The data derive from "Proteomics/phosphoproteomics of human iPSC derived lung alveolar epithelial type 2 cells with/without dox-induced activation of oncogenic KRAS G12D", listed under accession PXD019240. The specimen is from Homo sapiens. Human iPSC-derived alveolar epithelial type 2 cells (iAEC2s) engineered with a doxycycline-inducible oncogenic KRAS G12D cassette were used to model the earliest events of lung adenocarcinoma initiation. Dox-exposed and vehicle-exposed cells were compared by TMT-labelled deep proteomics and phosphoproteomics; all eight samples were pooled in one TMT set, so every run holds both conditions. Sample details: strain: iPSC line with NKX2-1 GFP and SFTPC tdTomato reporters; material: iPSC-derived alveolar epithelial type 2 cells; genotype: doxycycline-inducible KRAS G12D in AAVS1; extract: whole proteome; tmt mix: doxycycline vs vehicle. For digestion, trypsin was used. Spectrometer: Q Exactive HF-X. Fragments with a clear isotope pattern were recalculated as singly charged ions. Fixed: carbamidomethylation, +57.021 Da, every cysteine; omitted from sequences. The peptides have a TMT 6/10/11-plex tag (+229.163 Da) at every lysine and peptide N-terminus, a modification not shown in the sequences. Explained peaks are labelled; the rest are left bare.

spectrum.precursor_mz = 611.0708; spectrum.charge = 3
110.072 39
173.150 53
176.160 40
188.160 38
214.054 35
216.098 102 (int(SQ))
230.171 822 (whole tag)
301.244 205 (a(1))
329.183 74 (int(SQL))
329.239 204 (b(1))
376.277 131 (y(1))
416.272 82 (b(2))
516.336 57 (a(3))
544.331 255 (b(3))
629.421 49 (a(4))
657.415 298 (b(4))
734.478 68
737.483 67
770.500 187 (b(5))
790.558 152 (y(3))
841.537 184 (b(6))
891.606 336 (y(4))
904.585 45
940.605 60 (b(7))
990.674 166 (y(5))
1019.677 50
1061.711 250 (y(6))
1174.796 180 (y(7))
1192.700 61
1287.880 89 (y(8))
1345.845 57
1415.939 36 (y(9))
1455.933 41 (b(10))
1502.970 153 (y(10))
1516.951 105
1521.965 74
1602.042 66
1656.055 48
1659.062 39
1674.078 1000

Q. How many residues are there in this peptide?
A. 11 residues.

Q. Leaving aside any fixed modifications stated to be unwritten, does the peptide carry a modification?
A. None.

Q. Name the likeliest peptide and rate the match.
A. VSQLLAVTGKK [0.99]

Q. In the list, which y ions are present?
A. y1, y3, y4, y5, y6, y7, y8, y9 and y10.

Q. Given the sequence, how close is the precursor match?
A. The mass error is -0.3 ppm, as the calculated m/z is 611.0710.

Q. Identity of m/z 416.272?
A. You are looking at b(2) at m/z 416.272, which corresponds to the first 2 residues (VS), charge 1+.